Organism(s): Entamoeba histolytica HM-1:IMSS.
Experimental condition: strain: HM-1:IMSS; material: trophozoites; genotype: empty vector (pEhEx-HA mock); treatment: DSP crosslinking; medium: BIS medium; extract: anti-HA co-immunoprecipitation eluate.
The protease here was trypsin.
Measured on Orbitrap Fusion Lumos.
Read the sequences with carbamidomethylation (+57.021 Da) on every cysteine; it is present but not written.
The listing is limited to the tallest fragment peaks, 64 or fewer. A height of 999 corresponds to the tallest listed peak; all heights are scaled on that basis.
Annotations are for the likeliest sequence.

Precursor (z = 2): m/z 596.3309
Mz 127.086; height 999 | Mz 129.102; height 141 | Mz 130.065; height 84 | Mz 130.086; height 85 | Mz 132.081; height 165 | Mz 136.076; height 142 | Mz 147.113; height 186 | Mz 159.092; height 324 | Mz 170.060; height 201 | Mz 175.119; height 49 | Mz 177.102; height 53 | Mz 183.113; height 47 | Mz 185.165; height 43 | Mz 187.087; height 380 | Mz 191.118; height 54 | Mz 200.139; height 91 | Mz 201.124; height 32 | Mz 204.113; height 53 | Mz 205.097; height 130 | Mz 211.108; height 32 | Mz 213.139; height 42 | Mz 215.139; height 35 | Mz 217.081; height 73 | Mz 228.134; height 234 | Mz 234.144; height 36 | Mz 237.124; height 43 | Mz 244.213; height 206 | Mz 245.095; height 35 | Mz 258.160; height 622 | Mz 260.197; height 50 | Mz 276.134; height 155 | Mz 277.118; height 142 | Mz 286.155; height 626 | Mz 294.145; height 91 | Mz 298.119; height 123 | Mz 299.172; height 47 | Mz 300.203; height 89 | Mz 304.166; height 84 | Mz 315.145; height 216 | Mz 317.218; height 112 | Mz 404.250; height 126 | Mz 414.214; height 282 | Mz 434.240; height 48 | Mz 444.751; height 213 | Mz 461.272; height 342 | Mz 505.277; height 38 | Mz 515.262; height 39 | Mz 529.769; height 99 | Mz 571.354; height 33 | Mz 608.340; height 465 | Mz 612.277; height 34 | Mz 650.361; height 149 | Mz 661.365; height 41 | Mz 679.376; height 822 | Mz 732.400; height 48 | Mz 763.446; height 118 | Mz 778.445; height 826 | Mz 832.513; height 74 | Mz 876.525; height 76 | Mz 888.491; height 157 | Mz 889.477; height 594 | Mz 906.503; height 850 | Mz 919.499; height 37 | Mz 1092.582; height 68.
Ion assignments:
m/z 147.113: y1
m/z 260.197: y2
m/z 317.218: y3
m/z 404.250: y4
m/z 461.272: y5
m/z 608.340: y6
m/z 679.376: y7
m/z 778.445: y8
m/z 906.503: y9
m/z 1092.582: y10
m/z 286.155: b2
m/z 414.214: b3
m/z 129.102: y1-H2O
m/z 130.086: y1-NH3
m/z 661.365: y7-H2O
m/z 888.491: y9-H2O
m/z 889.477: y9-NH3
m/z 444.751: y9-H2O++
m/z 258.160: a2
m/z 177.102: FG-CO internal
m/z 200.139: QV-CO internal
m/z 205.097: FG internal
m/z 228.134: QV internal
m/z 276.134: AFG internal
m/z 299.172: QVA internal
m/z 315.145: WQ internal
m/z 159.092: immonium W
Top hit: VWQVAFGSGLK 0.99
Mods: none; Theoretical neutral mass: 1190.6448 Da; Error: +2.1 ppm; Matched intensity: 66%; Backbone bonds with an ion: 10 of 10; From protein: 3-ketoacyl-CoA synthase (EHI_158240, C4M2E3); Protein's organism: Entamoeba histolytica; Order taken from the database: none